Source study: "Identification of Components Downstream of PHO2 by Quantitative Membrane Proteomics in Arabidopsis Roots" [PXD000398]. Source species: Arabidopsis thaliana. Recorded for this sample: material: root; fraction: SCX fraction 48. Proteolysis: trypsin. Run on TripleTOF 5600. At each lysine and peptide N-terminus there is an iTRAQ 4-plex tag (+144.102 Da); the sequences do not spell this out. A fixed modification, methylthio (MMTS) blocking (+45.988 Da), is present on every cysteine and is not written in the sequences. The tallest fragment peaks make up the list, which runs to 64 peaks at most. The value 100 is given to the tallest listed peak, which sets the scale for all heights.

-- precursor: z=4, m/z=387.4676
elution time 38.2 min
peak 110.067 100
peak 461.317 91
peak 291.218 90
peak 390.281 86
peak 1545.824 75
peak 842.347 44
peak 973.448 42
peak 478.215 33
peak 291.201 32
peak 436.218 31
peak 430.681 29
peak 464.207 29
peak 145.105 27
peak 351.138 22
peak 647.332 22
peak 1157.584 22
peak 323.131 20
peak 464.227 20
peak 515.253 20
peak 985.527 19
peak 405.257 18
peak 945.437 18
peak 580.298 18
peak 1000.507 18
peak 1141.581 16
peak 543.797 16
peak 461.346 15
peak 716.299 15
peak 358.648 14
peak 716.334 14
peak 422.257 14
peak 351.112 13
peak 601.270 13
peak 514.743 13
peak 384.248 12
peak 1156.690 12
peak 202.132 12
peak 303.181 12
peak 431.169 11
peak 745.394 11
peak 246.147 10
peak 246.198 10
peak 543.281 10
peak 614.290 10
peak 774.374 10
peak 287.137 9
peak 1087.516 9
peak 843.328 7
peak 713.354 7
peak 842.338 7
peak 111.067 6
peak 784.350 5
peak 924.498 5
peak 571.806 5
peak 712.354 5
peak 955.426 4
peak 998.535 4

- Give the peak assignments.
  - 291.218: y1
- 390.281: y2
- 461.317: y3
- 202.132: b1
- 464.207: b3
- 601.270: b4
- 716.299: b5
- 358.648: b5++
- 430.681: b7++
- 973.448: b8
- 842.338: b7-H2O
- 955.426: b8-H2O
- 478.215: b8-H2O++
- 323.131: a2
- 436.218: a3
- 945.437: a8

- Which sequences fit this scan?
  GCLHDGSIIAVK - 99%

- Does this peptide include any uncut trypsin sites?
  None were missed.

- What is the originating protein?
  Protein NSP-INTERACTING KINASE 2 (NIK2, Q8RY65), residues 329 to 340 (shared; other genes: 2).

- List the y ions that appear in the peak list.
  y1, y2 and y3.

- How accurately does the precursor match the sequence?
  Calculated m/z: 387.4635; error: +10.5 ppm.